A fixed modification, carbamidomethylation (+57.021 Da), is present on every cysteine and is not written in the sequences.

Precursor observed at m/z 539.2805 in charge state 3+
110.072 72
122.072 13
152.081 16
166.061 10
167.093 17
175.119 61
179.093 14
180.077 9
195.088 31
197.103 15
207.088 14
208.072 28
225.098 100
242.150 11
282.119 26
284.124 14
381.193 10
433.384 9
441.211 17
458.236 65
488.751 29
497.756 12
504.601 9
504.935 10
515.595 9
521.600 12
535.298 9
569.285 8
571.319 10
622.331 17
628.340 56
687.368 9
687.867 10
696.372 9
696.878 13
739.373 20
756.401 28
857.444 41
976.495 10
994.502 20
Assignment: SHGVLQHTQGLPADR
Match probability: 99%
Calculated mass: 1614.8227 Da
Backbone bonds with an ion: 9 of 14
Protein match: Thyroid receptor-interacting protein 6 (TRIP6, Q15654)
Taxon: Homo sapiens
Neutral mass: 1614.820 Da
Stretches of unproven order: S1-H2, V4-Q6, P12-D14
Ions assigned: imm H (110.072), int. HG-CO (167.093), y1+ (175.119), int. HG (195.088), a2+ (197.103), b2-H2O+ (207.088), b2+ (225.098), int. LQ (242.150), b3+ (282.119), int. PAD (284.124), y4-NH3+ (441.211), y4+ (458.236), y9-H2O++ (488.751), y9++ (497.756), y5+ (571.319), b6+ (622.331), y6+ (628.340), y13-H2O++ (687.368), y13-H2O++ M+1 (687.867), y13++ (696.372), y13++ M+1 (696.878), y7-NH3+ (739.373), y7+ (756.401), y8+ (857.444), y9-H2O+ (976.495), y9+ (994.502)

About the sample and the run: The sample analysed here came from Homo sapiens. MS/MS fragmentation: HCD.